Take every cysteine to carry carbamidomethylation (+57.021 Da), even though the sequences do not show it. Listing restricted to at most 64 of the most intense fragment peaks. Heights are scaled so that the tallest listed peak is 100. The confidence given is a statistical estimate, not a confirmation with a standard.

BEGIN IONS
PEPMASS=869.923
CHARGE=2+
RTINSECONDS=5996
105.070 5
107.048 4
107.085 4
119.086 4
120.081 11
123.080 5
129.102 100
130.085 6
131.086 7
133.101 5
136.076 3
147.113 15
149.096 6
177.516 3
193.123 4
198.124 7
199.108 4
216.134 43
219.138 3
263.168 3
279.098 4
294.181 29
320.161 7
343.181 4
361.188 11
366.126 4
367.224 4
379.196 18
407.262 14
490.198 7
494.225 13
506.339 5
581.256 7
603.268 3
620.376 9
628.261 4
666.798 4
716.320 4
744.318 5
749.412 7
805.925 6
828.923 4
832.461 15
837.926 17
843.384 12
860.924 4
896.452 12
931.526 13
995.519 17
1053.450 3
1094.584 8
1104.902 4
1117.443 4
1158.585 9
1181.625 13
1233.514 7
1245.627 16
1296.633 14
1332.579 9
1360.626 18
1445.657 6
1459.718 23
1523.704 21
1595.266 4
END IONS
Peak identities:
  120.081 immonium F
  129.102 y1-H2O
  130.085 y1-NH3
  136.076 immonium Y
  147.113 y1
  198.124 b2-H2O
  199.108 b2-NH3
  216.134 b2
  279.098 internal YD
  294.181 y2
  361.188 b3-H2O
  366.126 internal YDS
  379.196 b3
  407.262 y3
  490.198 internal VM(+15.99)EN
  494.225 b4
  506.339 y4
  581.256 b5
  620.376 y5
  666.798 b11++
  716.320 a6
  744.318 b6
  749.412 y6
  832.461 y7-CH4SO
  837.926 p-CH4SO++
  843.384 b7
  860.924 p-H2O++
  896.452 y7
  931.526 y8-CH4SO
  995.519 y8
  1094.584 y9-CH4SO
  1158.585 y9
  1181.625 y10-CH4SO
  1233.514 b10
  1245.627 y10
  1332.579 b11
  1360.626 y11
  1445.657 b12
  1459.718 y12-CH4SO
  1523.704 y12
Sequence: SKYDSYVM(+15.99)ENVLFK
Certainty: 0.99
Alternatives: none
Bond coverage: 12 of 13
Source protein: Probable 2-methylcitrate dehydratase (PDH1, Q12428)
Location: 302-315
Species: Saccharomyces cerevisiae
Observed mass: 1737.831 Da
Stretches of unproven order: S1-K2

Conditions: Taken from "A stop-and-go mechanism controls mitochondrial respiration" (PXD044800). The sample was obtained from Saccharomyces cerevisiae. Sample details: material: mitochondria. Proteins were cut into peptides with trypsin. The instrument was Orbitrap Exploris 480.